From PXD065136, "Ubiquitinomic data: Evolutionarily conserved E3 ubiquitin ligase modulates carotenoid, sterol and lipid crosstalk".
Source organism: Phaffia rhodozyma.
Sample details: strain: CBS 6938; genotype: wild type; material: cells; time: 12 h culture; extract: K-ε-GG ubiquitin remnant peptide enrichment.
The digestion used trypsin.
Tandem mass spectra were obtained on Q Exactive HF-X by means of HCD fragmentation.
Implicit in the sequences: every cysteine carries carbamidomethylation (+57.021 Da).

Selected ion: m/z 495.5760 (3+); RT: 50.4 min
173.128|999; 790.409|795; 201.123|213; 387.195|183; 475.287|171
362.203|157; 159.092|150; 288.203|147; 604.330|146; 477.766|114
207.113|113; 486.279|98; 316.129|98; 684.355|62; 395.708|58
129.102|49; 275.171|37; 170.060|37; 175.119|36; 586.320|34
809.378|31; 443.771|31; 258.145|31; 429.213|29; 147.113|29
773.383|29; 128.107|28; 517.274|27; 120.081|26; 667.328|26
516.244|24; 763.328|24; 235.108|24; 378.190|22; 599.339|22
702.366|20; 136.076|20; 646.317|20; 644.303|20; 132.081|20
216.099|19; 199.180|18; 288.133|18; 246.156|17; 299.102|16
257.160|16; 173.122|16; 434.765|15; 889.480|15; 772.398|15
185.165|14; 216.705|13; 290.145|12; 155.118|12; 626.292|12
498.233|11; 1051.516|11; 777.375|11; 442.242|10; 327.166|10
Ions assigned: 120.081 immonium F | 136.076 immonium Y | 175.119 y1 | 207.113 a2 | 235.108 b2 | 288.133 b3-H2O | 290.145 y2 | 517.274 y4 | 646.317 y5 | 809.378 y6 | 1051.516 y7
Putative peptide: SFAQK(gg)YENLDR
Certainty: 90%
Calculated monoisotopic mass: 1483.7056 Da
Precursor mass error: +0.4 ppm
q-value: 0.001
From protein: Cyp51F1 (CYP51, A0A0F6RA04)
Order not shown by the fragments: S1-F2, A3-Q4, N8-L9
Further peaks fit a co-eluting peptide: TVWEISQK, 2+, precursor 495.77. Ions: 147.113 y1 | 201.123 b2 | 275.171 y2 | 362.203 y3 | 475.287 y4 | 516.244 b4 | 604.330 y5 | 790.409 y6 | 889.480 y7